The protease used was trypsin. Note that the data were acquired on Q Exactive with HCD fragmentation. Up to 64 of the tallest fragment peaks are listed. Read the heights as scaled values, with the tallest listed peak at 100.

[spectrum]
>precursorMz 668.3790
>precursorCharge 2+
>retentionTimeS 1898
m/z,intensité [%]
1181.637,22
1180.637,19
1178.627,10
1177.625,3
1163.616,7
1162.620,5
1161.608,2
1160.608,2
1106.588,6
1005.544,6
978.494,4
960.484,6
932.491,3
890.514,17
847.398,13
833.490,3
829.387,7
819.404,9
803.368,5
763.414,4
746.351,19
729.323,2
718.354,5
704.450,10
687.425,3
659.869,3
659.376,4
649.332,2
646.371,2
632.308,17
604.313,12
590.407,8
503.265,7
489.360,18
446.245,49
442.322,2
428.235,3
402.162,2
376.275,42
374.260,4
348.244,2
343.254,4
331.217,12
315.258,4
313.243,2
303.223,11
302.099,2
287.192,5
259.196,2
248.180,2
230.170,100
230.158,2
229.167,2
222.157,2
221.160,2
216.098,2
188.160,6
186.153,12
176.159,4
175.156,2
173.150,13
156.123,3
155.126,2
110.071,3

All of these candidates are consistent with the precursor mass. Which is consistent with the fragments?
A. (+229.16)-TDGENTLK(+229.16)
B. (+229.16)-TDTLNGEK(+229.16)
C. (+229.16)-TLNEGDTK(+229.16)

A. b and y ions that find a matching peak: 14 for A, 7 for B and 5 for C.

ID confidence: 99%
Assigned peaks: [(216.098, "internal-NT"), (230.170, "whole tag"), (302.099, "internal-DGE"), (303.223, "a1"), (331.217, "b1"), (376.275, "y1"), (402.162, "internal-GENT"), (428.235, "b2-H2O"), (446.245, "b2"), (489.360, "y2"), (503.265, "b3"), (590.407, "y3"), (604.313, "a4"), (632.308, "b4"), (659.376, "precursor-H2O++"), (659.869, "precursor-NH3++"), (687.425, "y4-NH3"), (704.450, "y4"), (718.354, "a5"), (729.323, "b5-NH3"), (746.351, "b5"), (819.404, "a6"), (829.387, "b6-H2O"), (833.490, "y5"), (847.398, "b6"), (890.514, "y6"), (932.491, "a7"), (960.484, "b7"), (1005.544, "y7")]